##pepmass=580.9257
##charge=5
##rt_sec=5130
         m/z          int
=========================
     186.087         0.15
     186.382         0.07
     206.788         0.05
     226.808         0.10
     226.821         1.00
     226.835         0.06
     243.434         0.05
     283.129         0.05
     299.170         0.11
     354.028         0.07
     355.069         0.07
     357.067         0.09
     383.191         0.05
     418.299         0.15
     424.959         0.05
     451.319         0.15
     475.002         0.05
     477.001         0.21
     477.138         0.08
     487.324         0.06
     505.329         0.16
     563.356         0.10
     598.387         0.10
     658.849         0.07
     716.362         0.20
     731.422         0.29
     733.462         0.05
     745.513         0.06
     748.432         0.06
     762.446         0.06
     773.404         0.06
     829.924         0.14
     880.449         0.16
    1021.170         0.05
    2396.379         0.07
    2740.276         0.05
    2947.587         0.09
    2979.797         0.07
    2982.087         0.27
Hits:
- (tmtpro)-LSPEIAIITNIDSDHLEHFK(tmtpro), 90%
Molecular formula: C119[13C]14H212N28[15N]4O39; Theoretical neutral mass: 2899.5941 Da; Precursor error: -0.7 ppm; Bond coverage: 9 of 19; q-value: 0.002; From protein: UDP-N-acetylmuramate--L-alanine ligase (murC, P61676); Position in protein: 171-190; Neutral mass: 2899.592 Da; Residues the ladder does not order: P3-E4, I5-I8, N10-I11, S13-H18
Peak assignments:
b1 418.299
y1 451.319
b2-H2O 487.324
b2 505.329
y2 598.387
y8++ 658.849
y9++ 716.362
b4 731.422
y11++ 829.924
y12++ 880.449

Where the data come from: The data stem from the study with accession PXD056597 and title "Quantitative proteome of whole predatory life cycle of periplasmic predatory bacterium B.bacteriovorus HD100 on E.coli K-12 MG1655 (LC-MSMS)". Organism of origin: Bdellovibrio bacteriovorus HD100. Sample conditions: strain: HD100 and K-12 MG1655; material: cell pellet; genotype: wild type; medium: Ca/HEPES buffer. The protease here was trypsin. Data acquired on Orbitrap Fusion Lumos.